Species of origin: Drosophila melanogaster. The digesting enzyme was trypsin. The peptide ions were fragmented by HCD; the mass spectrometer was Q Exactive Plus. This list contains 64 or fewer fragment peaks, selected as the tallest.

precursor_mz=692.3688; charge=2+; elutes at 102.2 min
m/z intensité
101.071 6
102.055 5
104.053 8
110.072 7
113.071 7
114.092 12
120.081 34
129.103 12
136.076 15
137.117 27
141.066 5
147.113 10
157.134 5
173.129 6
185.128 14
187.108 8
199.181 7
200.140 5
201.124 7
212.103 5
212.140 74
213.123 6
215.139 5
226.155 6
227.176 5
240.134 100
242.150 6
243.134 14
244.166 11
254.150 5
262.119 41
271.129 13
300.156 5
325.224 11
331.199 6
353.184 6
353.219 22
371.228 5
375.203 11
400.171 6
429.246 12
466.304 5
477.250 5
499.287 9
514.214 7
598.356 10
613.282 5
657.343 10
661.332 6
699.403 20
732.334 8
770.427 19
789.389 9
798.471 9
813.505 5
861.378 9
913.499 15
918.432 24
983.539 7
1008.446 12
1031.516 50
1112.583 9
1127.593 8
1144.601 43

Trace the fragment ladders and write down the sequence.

The neutral mass is 1382.723 Da for the 2+ precursor at m/z 692.3688.

In the y series, reading runs from the C-terminus and begins at water plus a proton (19.018):
y1 147.113: +128.095 = K
y2 244.166: +97.053 = P
y3 331.199: +87.033 = S
y? 661.332: +330.133 = a gap, left open
y? 789.389: +128.057 = Q
y? 918.432: +129.043 = E
y? 1031.516: +113.084 = L/I
y? 1144.601: +113.085 = L/I
Subtracting the last y ion from MH+: 239.13 = a gap, left open

Series: b; read from: N-terminus; start: a proton (1.007):
b1 141.066: +140.059 = N with the terminal +26.02
b2 240.134: +99.068 = V
b3 353.219: +113.085 = L/I
b4 466.304: +113.085 = L/I

Result: (+26)-NVLLEQ<gap 330.133>SPK, incomplete where a mass is shown. Any L could be I.

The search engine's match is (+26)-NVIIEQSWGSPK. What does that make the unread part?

Gap 330.133 -> SWG (330.133)
The whole peptide comes to 1382.719 Da, against 1382.723 measured.

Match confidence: probable
Peak assignments: y1 at 147.113 | y2 at 244.166 | y3 at 331.199 | y6 at 661.332 | y7 at 789.389 | y8 at 918.432 | y9 at 1031.516 | y10 at 1144.601 | b1 at 141.066 | b2 at 240.134 | b3 at 353.219 | b4 at 466.304 | y1-H2O at 129.103 | y2-H2O at 226.155 | a1 at 113.071 | a2 at 212.140 | a3 at 325.224 | int. II-CO at 199.181 | int. IE-CO at 215.139 | int. II at 227.176 | int. IE at 243.134 | immonium Q at 101.071 | immonium E at 102.055